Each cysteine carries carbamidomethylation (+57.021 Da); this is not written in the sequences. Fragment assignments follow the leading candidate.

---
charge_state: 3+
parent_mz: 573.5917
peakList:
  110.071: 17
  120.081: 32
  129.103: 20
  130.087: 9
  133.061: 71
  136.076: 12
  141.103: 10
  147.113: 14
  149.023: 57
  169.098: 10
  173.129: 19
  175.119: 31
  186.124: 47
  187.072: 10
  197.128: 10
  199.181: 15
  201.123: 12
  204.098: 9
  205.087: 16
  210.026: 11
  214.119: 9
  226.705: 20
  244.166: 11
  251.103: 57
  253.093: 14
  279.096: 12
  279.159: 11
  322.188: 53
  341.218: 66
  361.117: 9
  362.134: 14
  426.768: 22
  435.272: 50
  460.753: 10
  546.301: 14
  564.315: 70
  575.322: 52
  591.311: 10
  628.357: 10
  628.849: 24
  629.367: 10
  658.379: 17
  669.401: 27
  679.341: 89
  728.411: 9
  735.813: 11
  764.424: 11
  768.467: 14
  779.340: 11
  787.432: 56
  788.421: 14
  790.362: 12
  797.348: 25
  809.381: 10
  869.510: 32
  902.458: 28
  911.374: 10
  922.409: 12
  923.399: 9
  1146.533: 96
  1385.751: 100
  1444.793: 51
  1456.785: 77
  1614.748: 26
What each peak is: 110.071 -> imm H; 120.081 -> imm F; 175.119 -> y1; 186.124 -> a2; 214.119 -> b2; 322.188 -> y2; 435.272 -> y3; 546.301 -> y4-H2O; 564.315 -> y4; 679.341 -> y5; 779.340 -> b7-H2O; 797.348 -> b7
Peptide candidates:
1) NVDHTTENEDELFR: secure, 99%
Mods: none | Formula: C71H107N21O29 | Calculated mass: 1717.7544 Da | Error: -0.6 ppm | Explained intensity: 26% | Cleavages seen: 7 of 13 | Source protein: TGF-beta-activated kinase 1 and MAP3K7-binding protein 1 (TAB1, Q15750) | Neutral mass: 1717.753 Da | Stretches of unproven order: N1-V2, D3-E7, N8-E9

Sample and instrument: Sampled organism(s): Homo sapiens. Sample conditions: material: cell lysate immunoprecipitate; genotype: USP20-Flag overexpression; treatment: control IgG pull-down. Protein digestion was performed with trypsin. The mass spectrometer was Orbitrap Exploris 480. Fragments with a clear isotope pattern were recalculated as singly charged ions.